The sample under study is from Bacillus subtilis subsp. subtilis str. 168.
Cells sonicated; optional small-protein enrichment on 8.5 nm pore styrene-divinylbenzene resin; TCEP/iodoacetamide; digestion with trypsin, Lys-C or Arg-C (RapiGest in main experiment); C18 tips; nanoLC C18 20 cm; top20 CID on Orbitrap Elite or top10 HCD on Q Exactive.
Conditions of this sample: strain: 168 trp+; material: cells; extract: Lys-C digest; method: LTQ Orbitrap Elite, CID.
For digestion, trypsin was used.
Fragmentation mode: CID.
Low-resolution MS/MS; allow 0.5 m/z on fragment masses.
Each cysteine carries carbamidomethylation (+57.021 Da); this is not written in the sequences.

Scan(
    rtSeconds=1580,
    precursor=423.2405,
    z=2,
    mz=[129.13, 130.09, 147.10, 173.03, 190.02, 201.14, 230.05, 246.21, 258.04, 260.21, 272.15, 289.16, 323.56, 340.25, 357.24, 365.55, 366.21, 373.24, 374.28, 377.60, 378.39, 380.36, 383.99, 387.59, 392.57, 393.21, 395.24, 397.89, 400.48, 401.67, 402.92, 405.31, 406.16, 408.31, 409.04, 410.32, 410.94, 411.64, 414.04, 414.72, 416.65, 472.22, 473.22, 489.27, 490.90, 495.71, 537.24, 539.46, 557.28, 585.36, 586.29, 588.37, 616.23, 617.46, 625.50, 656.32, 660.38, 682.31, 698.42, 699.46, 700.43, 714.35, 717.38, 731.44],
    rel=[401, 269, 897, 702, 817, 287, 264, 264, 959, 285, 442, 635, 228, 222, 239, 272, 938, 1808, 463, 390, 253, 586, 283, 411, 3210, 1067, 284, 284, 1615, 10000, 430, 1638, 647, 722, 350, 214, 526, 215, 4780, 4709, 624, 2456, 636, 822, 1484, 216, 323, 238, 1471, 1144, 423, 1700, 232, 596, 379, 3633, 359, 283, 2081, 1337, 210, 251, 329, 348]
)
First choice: (+43.01)-EVSLNIK 70%
Precursor neutral mass: 844.466 Da
Peak labels:
414.04	parent-H2O(2+)
472.22	b4
557.28	y5-NH3
147.10	y1
173.03	b1
473.22	b4 iso1
272.15	b2
129.13	y1-H2O
260.21	y2
682.31	b6-NH3
357.24	y3-NH3